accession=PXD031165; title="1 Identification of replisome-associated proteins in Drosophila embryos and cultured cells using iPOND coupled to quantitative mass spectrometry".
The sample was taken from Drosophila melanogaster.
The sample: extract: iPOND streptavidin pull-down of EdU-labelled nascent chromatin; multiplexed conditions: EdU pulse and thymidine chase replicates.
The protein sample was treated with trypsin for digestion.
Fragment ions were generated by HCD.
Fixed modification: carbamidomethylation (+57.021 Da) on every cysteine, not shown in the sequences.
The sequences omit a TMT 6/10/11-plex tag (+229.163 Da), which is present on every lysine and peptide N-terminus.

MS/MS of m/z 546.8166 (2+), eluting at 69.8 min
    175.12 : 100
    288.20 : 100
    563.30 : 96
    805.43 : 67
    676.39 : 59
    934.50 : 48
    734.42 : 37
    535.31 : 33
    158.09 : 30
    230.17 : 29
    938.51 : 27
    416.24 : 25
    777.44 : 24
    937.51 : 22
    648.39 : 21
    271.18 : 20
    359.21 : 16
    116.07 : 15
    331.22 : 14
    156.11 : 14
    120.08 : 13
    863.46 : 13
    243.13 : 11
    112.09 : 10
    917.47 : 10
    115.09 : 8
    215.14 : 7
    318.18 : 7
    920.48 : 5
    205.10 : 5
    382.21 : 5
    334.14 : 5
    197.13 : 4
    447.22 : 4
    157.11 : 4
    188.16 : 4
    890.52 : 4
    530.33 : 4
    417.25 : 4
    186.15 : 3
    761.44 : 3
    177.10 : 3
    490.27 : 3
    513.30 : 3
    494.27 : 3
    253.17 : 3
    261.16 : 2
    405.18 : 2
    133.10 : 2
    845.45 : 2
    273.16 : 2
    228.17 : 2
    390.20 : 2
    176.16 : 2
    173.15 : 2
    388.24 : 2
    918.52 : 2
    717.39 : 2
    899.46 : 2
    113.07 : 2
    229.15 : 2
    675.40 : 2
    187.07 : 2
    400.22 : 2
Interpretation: EGFLELR
How sure: confident, 99%
Modified residues: only the fixed ones | Calculated monoisotopic mass: 1091.6178 Da | Cleavages seen: 6 of 6 | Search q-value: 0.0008
Interpreted peaks: 112.09 -> imm. R-NH3; 120.08 -> imm. F; 157.11 -> y1-H2O; 158.09 -> y1-NH3; 175.12 -> y1; 177.10 -> internal GF-CO; 205.10 -> internal GF; 215.14 -> internal LE-CO; 230.17 -> whole tag; 243.13 -> internal LE; 261.16 -> internal FL; 271.18 -> y2-NH3; 288.20 -> y2; 318.18 -> internal GFL; 331.22 -> a1; 359.21 -> b1; 388.24 -> a2; 390.20 -> internal FLE; 400.22 -> y3-NH3; 416.24 -> b2; 417.25 -> y3; 447.22 -> internal GFLE; 513.30 -> y4-NH3; 530.33 -> y4; 535.31 -> a3; 563.30 -> b3; 648.39 -> a4; 676.39 -> b4; 717.39 -> y6-NH3; 734.42 -> y6; 777.44 -> a5; 805.43 -> b5; 890.52 -> a6; 918.52 -> b6